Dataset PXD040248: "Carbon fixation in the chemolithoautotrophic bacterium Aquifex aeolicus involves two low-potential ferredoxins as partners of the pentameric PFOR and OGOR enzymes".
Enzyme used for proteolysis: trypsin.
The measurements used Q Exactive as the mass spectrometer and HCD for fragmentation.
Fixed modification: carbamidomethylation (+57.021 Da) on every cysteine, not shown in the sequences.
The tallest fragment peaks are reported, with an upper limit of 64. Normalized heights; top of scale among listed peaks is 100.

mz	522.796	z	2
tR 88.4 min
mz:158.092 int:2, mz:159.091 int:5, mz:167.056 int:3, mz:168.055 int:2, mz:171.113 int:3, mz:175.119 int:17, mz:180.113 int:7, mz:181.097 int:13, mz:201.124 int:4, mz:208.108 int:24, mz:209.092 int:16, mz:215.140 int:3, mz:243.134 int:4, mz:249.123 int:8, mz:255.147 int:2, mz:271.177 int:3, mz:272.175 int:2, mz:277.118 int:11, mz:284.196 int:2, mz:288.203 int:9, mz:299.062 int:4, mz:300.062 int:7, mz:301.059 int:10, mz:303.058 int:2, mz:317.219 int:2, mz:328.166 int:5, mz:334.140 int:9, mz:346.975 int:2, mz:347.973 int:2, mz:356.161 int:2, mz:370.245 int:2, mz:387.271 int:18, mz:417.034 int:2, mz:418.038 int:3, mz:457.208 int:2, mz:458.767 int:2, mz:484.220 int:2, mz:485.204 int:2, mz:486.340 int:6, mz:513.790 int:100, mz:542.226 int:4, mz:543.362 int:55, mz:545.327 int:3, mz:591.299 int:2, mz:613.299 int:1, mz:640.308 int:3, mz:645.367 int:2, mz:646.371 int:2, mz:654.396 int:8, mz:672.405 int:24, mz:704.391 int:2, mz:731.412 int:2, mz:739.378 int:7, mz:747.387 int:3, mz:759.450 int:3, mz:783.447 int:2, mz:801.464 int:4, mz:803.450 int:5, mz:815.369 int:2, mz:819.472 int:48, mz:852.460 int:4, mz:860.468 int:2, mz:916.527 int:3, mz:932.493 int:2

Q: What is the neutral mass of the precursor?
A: Using (m/z − 1.00728) × 2, the mass is 1043.577 Da.

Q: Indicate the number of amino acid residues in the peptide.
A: A total of 9 residues.

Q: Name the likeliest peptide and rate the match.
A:
#1 QPFEGVVIR | 99%

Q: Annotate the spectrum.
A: 158.092 y1-NH3, 175.119 y1, 208.108 b2-H2O, 209.092 b2-NH3, 249.123 internal-FE-CO, 271.177 y2-NH3, 277.118 internal-FE, 288.203 y2, 334.140 internal-FEG, 356.161 b3-NH3, 370.245 y3-NH3, 387.271 y3, 458.767 y8++, 484.220 b4-H2O, 485.204 b4-NH3, 486.340 y4, 513.790 prec-H2O++, 542.226 b5-NH3, 543.362 y5, 640.308 b6-H2O, 654.396 y6-H2O, 672.405 y6, 739.378 b7-H2O, 801.464 y7-H2O, 819.472 y7, 852.460 b8-H2O, 916.527 y8

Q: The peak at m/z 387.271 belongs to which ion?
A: The peak at m/z 387.271 is the ion y3, which here means the last 3 residues (VIR), charge 1+.

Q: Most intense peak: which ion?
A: The annotation at m/z 513.790 is prec-H2O++, which stands for the whole peptide after loss of water.

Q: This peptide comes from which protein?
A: Large ribosomal subunit protein bL19 (rplS, O67767), residues 43 to 51.

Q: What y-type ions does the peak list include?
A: y1, y2, y3, y4, y5, y6, y7 and y8.